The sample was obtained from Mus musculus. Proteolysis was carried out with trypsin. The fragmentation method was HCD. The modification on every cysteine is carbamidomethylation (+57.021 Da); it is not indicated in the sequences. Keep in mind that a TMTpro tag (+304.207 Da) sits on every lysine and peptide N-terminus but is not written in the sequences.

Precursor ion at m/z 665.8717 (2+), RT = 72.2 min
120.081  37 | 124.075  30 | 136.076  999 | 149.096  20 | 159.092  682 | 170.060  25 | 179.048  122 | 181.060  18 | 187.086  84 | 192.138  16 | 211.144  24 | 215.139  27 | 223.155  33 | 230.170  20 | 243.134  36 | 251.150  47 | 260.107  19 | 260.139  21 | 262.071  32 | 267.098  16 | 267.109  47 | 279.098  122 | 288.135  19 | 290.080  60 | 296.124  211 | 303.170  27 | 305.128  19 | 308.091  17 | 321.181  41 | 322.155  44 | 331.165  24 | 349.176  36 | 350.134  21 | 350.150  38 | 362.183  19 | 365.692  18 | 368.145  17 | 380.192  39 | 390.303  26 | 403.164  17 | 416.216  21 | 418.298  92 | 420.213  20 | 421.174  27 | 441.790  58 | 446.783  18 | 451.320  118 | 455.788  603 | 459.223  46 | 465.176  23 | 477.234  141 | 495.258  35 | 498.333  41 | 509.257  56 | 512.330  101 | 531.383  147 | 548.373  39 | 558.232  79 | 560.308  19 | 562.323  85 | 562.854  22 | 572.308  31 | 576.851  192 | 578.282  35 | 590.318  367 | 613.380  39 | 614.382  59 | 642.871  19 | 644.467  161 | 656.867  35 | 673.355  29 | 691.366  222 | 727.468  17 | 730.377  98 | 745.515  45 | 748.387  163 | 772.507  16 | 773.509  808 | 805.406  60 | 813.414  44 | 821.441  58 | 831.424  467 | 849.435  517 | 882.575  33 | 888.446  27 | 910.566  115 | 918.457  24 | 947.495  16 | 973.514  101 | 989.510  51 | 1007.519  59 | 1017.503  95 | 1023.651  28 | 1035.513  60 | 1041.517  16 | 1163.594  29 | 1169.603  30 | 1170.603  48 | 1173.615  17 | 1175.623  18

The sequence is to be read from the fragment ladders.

Given a precursor m/z of 665.8717 and a charge of 2+, the neutral mass equals 1329.729 Da.

Reading the y ions from the C-terminus, with water plus a proton (19.018) as the start:
y1 179.048: +160.030 = C(+57.02)
y2 308.091: +129.043 = E
y3 421.174: +113.083 = L/I
y4 558.232: +137.058 = H
Subtract the last y ion from the whole peptide (MH+): 772.50 = a gap (residues unknown)

b ions: N-terminus first, starting mass one proton (1.007):
b1 418.298: +417.291 = L/I with the terminal +304.21
b2 531.383: +113.085 = L/I
b3 644.467: +113.084 = L/I
b4 773.509: +129.042 = E
b5 910.566: +137.057 = H
b6 1023.651: +113.085 = L/I
Step from the final b ion to the whole peptide (MH+ - H2O): 289.07 = tentatively C(+57.02) + E, order unknown

Matched peptide: LLLEHLEC. Calculated mass: 1329.729 Da. The steps do not tell L from I, so the letters chosen there are not shown by the ladders.

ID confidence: near certain, 99%
Fragment matches: 179.048 (y1 +C), 308.091 (y2 +E), 421.174 (y3 +L), 558.232 (y4 +H), 418.298 (b1 +L), 531.383 (b2 +L), 644.467 (b3 +L), 773.509 (b4 +E), 910.566 (b5 +H), 455.788 (b5 2+), 1023.651 (b6 +L), 512.330 (b6 2+), 576.851 (b7 2+ +E), 290.080 (y2-H2O), 403.164 (y3-H2O), 446.783 (b5-H2O 2+), 390.303 (a1), 745.515 (a4), 882.575 (a5), 656.867 (precursor-H2O 2+), 362.183 (int LEH-H2O), 380.192 (int LEH)